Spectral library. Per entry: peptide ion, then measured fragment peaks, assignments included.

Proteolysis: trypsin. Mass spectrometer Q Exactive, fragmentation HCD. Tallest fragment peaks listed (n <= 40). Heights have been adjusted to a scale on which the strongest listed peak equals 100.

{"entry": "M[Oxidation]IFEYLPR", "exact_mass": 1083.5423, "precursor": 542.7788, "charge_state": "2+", "peaks": [[86.097, 31, "immonium L/I"], [112.087, 3, "immonium R-NH3"], [120.081, 19, "immonium F"], [124.112, 8], [130.032, 8], [136.075, 7, "immonium Y"], [141.102, 7], [143.118, 12], [148.042, 4], [152.107, 3], [165.069, 5], [169.133, 52], [171.113, 4], [175.119, 13, "y(1)"], [201.123, 4], [202.082, 5], [233.131, 100, "a(2)"], [249.123, 4, "internal-FE-CO"], [255.145, 21, "y(2)-NH3"], [261.126, 14, "b(2)"], [271.144, 6], [272.171, 20, "y(2)"], [276.101, 6], [277.118, 8, "internal-FE"], [288.203, 15], [344.196, 5, "b(3)-CH4SO"], [385.255, 7, "y(3)"], [389.184, 4], [408.195, 7, "b(3)"], [440.180, 5, "internal-FEY"], [474.252, 10], [548.318, 29, "y(4)"], [559.319, 7], [615.382, 8], [677.360, 25, "y(5)"], [697.460, 10], [824.429, 61, "y(6)"], [915.523, 6], [937.513, 5, "y(7)"], [947.497, 16]]}
Chance of being right: 99%

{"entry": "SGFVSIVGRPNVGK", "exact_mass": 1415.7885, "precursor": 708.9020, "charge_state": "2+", "peaks": [[120.081, 100, "immonium F"], [129.102, 10, "y(1)-H2O"], [130.086, 5, "y(1)-NH3"], [141.102, 3], [147.113, 7, "y(1)"], [169.097, 3], [173.128, 4], [187.108, 5, "y(2)-NH3"], [204.134, 11, "y(2)"], [212.103, 3, "internal-PN"], [219.149, 7, "internal-FV-CO"], [247.107, 9], [247.143, 3, "internal-FV"], [292.129, 63, "b(3)"], [303.202, 3, "y(3)"], [316.129, 3], [327.166, 4], [361.150, 7], [363.202, 7, "a(4)"], [379.161, 3], [391.197, 7, "b(4)"], [460.218, 7, "b(5)-H2O"], [474.234, 7], [478.229, 6, "b(5)"], [513.806, 8, "y(10)(2+)"], [514.299, 10, "y(5)"], [563.343, 6, "y(11)(2+)"], [573.302, 5, "b(6)-H2O"], [599.331, 6], [670.399, 3, "y(6)"], [698.393, 5], [727.420, 30, "y(7)"], [826.488, 43, "y(8)"], [898.508, 6], [903.504, 4, "b(9)"], [939.572, 20, "y(9)"], [1009.580, 4, "y(10)-NH3"], [1026.604, 60, "y(10)"], [1125.674, 11, "y(11)"], [1185.670, 3]]}
Chance of being right: 99%

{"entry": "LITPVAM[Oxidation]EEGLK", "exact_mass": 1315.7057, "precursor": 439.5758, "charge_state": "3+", "peaks": [[102.055, 10, "immonium E"], [120.081, 13], [129.102, 33, "y(1)-H2O"], [130.086, 26, "y(1)-NH3"], [136.076, 18], [143.118, 9, "internal-VA-CO"], [147.113, 40, "y(1)"], [169.133, 37, "internal-PV-CO"], [171.113, 16, "internal-VA"], [173.128, 30], [175.119, 10], [185.165, 30], [187.144, 12, "internal-IT-CO"], [197.128, 20, "internal-PV"], [199.108, 18, "internal-TP"], [199.144, 18], [199.180, 100, "a(2)"], [201.123, 20], [215.139, 9, "internal-IT"], [227.175, 35, "b(2)"], [251.139, 8], [268.165, 11, "internal-PVA"], [298.176, 10, "internal-TPV"], [317.218, 19, "y(3)"], [328.223, 18, "b(3)"], [381.249, 13], [446.260, 12, "y(4)"], [463.253, 12, "y(9)-CH4SO(2+)"], [495.251, 19, "y(9)(2+)"], [557.292, 9, "y(5)-H2O"], [575.303, 19, "y(5)"], [589.355, 26], [658.339, 13, "y(6)-CH4SO"], [702.437, 8], [722.338, 14, "y(6)"], [729.376, 24, "y(7)-CH4SO"], [751.389, 7], [793.375, 24, "y(7)"], [828.445, 11, "y(8)-CH4SO"], [892.441, 9, "y(8)"]]}
Chance of being right: 99%